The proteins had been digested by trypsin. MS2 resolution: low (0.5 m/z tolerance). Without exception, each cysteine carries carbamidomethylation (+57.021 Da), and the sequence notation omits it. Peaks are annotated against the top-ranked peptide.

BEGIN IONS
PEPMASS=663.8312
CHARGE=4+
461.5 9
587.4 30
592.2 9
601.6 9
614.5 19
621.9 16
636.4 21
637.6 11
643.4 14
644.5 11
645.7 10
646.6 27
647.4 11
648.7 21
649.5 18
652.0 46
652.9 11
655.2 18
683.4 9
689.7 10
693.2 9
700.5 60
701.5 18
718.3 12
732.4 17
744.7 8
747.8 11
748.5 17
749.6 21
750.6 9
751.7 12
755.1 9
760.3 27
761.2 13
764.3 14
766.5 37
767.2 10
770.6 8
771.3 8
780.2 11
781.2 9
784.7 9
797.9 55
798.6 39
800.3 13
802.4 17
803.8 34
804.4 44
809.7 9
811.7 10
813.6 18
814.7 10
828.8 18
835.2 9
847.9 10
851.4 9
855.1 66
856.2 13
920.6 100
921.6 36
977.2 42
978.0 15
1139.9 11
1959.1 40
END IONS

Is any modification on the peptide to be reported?
Nope.

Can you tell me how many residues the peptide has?
Length: 23 residues.

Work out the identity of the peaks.
587.4: y5
813.6: y7 +IL
780.2: y20+++
747.8: b13++
855.1: b15++ +VD
920.6: b16++ +M
652.0: b17+++ +I
689.7: b18+++ +L
766.5: b20+++ +ET
803.8: b21+++ +L
636.4: y11-H2O++
683.4: b6-NH3 or y6-NH3
700.5: y6 or b6
977.2: y17++ or b17++
814.7: y7 isotope

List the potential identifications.
KADAWKDYQDAAMVDMILETLPK
Match probability: 99%